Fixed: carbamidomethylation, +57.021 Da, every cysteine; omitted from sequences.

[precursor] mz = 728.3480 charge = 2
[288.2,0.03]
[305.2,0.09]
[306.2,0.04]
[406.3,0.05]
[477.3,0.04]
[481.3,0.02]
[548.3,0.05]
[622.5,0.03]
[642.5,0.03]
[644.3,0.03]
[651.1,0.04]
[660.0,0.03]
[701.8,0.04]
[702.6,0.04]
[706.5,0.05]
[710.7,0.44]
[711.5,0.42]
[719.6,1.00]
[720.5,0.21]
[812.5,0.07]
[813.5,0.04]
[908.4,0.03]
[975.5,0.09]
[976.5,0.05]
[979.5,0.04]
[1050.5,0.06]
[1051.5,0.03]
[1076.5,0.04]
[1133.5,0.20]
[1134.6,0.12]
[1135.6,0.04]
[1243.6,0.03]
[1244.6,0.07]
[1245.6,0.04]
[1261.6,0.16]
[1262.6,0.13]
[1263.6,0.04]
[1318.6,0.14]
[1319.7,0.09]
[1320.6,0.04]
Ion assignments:
305.2 → y3
406.3 → y4
477.3 → y5
548.3 → y6
812.5 → y8
975.5 → y9
1076.5 → y10
1133.5 → y11
1261.6 → y12
1318.6 → y13
660.0 → y13(2+)
481.3 → b5
644.3 → b6
908.4 → b8
979.5 → b9
1050.5 → b10
288.2 → y3-17
1243.6 → y12-18
1244.6 → y12-17
719.6 → parent-18(2+)
813.5 → y8 M+1
976.5 → y9 M+1
1051.5 → b10 M+1
1134.6 → y11 M+1
1245.6 → y12-17 M+1
1262.6 → y12 M+1
1319.7 → y13 M+1
Assignment: HGQGTYTYAATGTK (99%)
Molecular formula: C63H94N18O22
Calculated mass: 1454.6790 Da
Error: +1.7 ppm
Explained intensity: 65%
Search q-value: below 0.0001
Precursor neutral mass: 1454.681 Da
Order taken from the database: T7-Y8, G12-K14

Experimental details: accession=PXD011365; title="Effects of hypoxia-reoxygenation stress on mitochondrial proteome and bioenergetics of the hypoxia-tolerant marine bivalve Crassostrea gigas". Organism: Magallana gigas. Conditions of this sample: material: gill mitochondria; extract: phosphoprotein-enriched mitochondrial proteins. Protein cleavage by trypsin. Fragment tolerance: 0.5 m/z.